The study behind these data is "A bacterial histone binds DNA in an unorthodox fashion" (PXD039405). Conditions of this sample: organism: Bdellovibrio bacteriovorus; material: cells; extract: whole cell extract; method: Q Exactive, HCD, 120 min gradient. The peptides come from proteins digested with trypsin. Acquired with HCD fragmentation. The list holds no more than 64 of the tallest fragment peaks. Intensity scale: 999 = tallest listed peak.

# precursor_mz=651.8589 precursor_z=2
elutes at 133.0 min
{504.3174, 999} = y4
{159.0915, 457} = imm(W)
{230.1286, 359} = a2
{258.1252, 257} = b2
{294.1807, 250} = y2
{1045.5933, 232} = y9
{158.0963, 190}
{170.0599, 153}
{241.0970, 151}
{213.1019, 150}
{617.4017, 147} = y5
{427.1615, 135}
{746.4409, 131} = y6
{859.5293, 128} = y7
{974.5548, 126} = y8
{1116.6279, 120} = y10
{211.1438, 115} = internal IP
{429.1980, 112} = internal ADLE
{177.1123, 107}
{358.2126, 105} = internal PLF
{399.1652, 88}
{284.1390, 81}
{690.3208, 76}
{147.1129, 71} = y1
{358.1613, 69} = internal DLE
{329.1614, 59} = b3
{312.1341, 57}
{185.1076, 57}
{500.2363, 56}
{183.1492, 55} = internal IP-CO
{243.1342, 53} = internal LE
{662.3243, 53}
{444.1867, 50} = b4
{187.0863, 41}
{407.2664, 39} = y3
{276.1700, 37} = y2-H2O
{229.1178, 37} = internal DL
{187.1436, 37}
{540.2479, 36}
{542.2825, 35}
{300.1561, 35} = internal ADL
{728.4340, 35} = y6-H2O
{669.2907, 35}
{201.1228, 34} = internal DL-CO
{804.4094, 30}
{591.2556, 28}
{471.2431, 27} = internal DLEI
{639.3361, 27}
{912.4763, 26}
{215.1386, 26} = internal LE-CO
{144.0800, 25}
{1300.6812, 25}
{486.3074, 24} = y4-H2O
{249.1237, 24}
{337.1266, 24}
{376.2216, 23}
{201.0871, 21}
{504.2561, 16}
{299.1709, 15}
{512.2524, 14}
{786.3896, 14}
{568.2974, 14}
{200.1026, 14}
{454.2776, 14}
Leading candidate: WAADLEIPLFK
P(correct): 99%
Modifications: none
Cleavages seen: 10 of 10
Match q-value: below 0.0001
From protein: LD-carboxypeptidase (B9G79_09335, A0A1Z3N8F7)
Residues: 261-271
Residues whose order the peaks leave open: none